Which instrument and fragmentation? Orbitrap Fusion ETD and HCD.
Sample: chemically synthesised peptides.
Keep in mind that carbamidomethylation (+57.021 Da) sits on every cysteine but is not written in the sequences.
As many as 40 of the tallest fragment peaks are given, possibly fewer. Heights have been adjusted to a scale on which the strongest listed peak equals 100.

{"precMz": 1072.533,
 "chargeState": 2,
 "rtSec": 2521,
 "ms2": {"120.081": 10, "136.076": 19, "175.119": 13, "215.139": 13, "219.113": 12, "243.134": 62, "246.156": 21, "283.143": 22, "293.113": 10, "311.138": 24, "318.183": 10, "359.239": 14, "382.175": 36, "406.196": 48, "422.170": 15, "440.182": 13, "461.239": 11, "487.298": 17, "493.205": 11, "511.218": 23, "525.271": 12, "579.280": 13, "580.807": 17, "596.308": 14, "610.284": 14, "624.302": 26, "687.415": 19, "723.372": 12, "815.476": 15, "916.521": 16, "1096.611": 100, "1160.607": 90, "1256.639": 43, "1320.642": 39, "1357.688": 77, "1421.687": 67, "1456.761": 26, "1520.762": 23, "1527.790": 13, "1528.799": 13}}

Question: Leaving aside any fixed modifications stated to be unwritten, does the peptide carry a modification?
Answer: Yes. What should be reported: oxidation on M10.

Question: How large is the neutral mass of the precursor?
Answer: A neutral mass of 2143.051 Da follows from (m/z − 1.00728) × 2.

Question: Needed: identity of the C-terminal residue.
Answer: R = arginine.

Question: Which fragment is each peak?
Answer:
- 175.119: y1 +R
- 246.156: y2 +A
- 359.239: y3 +I
- 487.298: y4 +Q
- 687.415: y6 +SL
- 815.476: y7 +Q
- 916.521: y8 +T
- 1160.607: y10 +PM(+15.99)
- 580.807: y10++
- 1320.642: y11 +C
- 1421.687: y12 +T
- 1520.762: y13 +V
- 243.134: b2 +LE
- 406.196: b3 +Y
- 624.302: b5 +FA
- 723.372: b6 +V
- 1096.611: y10-CH4SO
- 1256.639: y11-CH4SO
- 1357.688: y12-CH4SO
- 1456.761: y13-CH4SO
- 1527.790: y14-CH4SO
- 215.139: a2
- 596.308: a5
- 219.113: FA internal
- 283.143: YF-CO internal
- 293.113: EY internal
- 311.138: YF internal
- 318.183: FAV internal
- 382.175: YFA internal
- 422.170: EYF-H2O internal
- 440.182: EYF internal
- 511.218: EYFA internal
- 120.081: immonium F
- 136.076: immonium Y
- 1528.799: y14-CH4SO M+1

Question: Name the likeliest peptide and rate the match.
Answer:
  LEYFAVTCPM(+15.99)TQSLQIAR [confident]

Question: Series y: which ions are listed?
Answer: y1, y2, y3, y4, y6, y7, y8, y10, y11, y12 and y13.

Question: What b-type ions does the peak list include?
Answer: b2, b3, b5 and b6.

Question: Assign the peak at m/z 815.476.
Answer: That peak, m/z 815.476, is y7: the last 7 residues (QSLQIAR), charge 1+.